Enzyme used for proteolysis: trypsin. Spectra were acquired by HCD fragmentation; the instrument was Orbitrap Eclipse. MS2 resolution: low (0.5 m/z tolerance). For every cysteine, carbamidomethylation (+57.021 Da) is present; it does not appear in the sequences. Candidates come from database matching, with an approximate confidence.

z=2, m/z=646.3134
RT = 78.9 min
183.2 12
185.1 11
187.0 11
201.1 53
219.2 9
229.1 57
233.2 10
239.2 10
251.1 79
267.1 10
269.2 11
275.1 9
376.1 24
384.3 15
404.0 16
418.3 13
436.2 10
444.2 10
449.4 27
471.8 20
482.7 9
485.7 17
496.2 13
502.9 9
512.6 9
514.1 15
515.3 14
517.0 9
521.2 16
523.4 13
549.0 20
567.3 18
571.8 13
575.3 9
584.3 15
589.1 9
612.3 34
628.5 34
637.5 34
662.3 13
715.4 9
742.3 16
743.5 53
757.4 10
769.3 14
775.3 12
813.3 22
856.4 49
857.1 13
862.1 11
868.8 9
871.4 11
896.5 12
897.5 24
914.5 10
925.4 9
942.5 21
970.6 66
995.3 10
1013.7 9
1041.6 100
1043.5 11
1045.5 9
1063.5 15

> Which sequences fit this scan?
VEFVHMLNATM 0.99

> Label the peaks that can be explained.
| m/z | ion |
|---|---|
| 201.1 | a2 |
| 229.1 | b2 |
| 251.1 | y2 |
| 376.1 | b3 |
| 436.2 | y4 |
| 612.3 | b5 |
| 637.5 | precursor-H2O++ |
| 662.3 | y6-H2O |
| 715.4 | a6 |
| 743.5 | b6 |
| 856.4 | b7 |
| 942.5 | a8 |
| 970.6 | b8 |
| 1041.6 | b9 |
| 1045.5 | y9-H2O |
| 1063.5 | y9 |

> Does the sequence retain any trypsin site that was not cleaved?
None were missed.

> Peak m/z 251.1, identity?
Ion y2 is the peak at m/z 251.1: the last 2 residues (TM), charge 1+.

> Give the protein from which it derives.
Serine--tRNA ligase, cytoplasmic (Sars1, P26638), residues 420 to 430.

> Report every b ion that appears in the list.
b2, b3, b5, b6, b7, b8 and b9.